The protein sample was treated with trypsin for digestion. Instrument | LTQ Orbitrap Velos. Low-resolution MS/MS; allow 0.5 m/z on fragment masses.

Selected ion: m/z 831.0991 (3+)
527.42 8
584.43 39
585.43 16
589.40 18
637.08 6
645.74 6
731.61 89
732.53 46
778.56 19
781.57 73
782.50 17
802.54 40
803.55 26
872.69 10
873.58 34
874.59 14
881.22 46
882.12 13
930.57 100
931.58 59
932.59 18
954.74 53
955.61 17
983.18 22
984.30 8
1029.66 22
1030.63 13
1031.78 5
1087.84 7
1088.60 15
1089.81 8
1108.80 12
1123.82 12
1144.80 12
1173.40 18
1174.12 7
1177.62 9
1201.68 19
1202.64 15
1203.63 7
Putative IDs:
  FKAEKDNASADIGDVGAAFGPIAVK (high, 99%)
Mods: none; Elemental formula: C111H175N29O36; Theoretical neutral mass: 2490.2755 Da; Error: +0.0 ppm; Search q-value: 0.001; Measured neutral mass: 2490.275 Da
Identified fragments: 527.42 is y5+, 584.43 is y6+, 585.43 is y6+ 13C, 589.40 is b11++, 645.74 is b12++, 731.61 is y7+, 732.53 is y7+ 13C, 781.57 is b15++, 802.54 is y8+, 803.55 is y8+ 13C, 873.58 is y9+, 874.59 is y9+ 13C, 881.22 is b18++, 930.57 is y10+, 931.58 is y10+ 13C, 954.74 is b19++, 983.18 is b20++, 1029.66 is y11+, 1030.63 is y11+ 13C, 1108.80 is y23++, 1123.82 is b23++, 1144.80 is y12+, 1173.40 is b24++, 1177.62 is b11+, 1201.68 is y13+, 1202.64 is y13+ 13C